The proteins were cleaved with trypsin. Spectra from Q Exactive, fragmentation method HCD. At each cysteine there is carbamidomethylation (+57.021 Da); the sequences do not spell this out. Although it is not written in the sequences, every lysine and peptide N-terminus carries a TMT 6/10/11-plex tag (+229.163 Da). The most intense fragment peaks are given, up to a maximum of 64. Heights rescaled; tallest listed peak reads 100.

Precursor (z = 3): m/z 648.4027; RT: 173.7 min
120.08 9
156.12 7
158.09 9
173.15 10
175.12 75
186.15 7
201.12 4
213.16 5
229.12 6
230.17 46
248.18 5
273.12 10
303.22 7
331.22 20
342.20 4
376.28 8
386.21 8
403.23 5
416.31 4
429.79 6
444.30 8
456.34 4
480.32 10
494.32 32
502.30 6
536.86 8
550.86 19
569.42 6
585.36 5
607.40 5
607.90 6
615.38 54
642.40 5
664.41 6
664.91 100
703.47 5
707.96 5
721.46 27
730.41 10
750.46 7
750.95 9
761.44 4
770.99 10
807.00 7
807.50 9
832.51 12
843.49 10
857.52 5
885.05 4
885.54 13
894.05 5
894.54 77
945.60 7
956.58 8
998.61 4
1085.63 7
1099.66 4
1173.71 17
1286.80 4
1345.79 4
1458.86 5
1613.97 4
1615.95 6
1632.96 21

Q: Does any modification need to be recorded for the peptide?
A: Negative.

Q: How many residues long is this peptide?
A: Residues: 13.

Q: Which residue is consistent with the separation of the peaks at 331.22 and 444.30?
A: Gap 113.08: leucine or isoleucine (L/I), residue mass 113.08.

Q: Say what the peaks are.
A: y1 +R at 175.12, y3 +LD at 403.23, y4 +V at 502.30, y5 +L at 615.38, y6 +D at 730.41, y7 +I at 843.49, y8 +I at 956.58, y9 +E at 1085.63, y11++ +GK at 750.46, y12++ +I at 807.00, b1 +T at 331.22, b2 +I at 444.30, b4++ +GK at 429.79, b5++ +E at 494.32, b6++ +I at 550.86, b7++ +I at 607.40, b8++ +D at 664.91, b9++ +L at 721.46, b10++ +V at 770.99, b12++ +LD at 885.05, y1-NH3 at 158.09, y2-NH3 at 273.12, y3-NH3 at 386.21, a1 at 303.22, a2 at 416.31, precursor-H2O+++ at 642.40, internal ID-CO at 201.12, internal LV at 213.16, internal ID at 229.12, internal IID at 342.20, whole tag at 230.17, b7++ iso1 at 607.90, y11++ iso1 at 750.95, y12++ iso1 at 807.50

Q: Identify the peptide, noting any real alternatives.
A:
1) TIGKEIIDLVLDR: 99%

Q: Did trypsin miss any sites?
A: The chain stayed uncut after K4, which makes 1.

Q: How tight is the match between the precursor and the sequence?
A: The m/z should be 648.4029 in theory, so the error is -0.3 ppm.

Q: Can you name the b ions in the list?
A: b1, b2, b4, b5, b6, b7, b8, b9, b10 and b12.

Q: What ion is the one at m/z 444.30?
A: The ion at m/z 444.30 is b2, corresponding to the first 2 residues (TI), charge 1+.